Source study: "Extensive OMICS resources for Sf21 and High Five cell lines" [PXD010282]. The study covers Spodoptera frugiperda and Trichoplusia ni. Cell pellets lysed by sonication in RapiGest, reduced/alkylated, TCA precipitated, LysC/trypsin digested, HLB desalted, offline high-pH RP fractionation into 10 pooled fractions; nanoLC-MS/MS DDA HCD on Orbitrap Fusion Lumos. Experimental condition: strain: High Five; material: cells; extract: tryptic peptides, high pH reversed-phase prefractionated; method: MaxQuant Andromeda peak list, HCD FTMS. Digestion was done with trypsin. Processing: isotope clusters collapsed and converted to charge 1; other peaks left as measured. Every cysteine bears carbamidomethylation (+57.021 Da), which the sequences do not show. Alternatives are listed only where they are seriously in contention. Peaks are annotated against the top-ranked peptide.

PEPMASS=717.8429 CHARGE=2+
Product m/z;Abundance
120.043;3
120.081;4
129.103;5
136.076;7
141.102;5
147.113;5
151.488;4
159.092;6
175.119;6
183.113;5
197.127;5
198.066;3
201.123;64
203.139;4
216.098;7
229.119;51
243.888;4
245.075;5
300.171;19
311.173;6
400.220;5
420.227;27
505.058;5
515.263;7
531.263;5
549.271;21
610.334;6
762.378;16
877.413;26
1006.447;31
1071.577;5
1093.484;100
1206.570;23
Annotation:
147.113 y1 +K
420.227 y3 +CL
549.271 y4 +E
762.378 y6 +NV
877.413 y7 +D
1006.447 y8 +E
1093.484 y9 +S
1206.570 y10 +L
229.119 b2 +DL
129.103 y1-18
531.263 y4-18
201.123 a2
Peptide matches:
1. DLLSEDNVECLK	0.99
Modifications: only the fixed ones
Calculated monoisotopic mass: 1433.6708 Da
Intensity explained: 75%
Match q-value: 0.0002
From protein: Fas-associated death domain protein-like (LOC113502307, A0A7E5WG00)
Position in protein: 61-72
Organism: Trichoplusia ni
Observed mass: 1433.671 Da
Order not fixed by the main ion series: D1-L2, N7-V8, C10-L11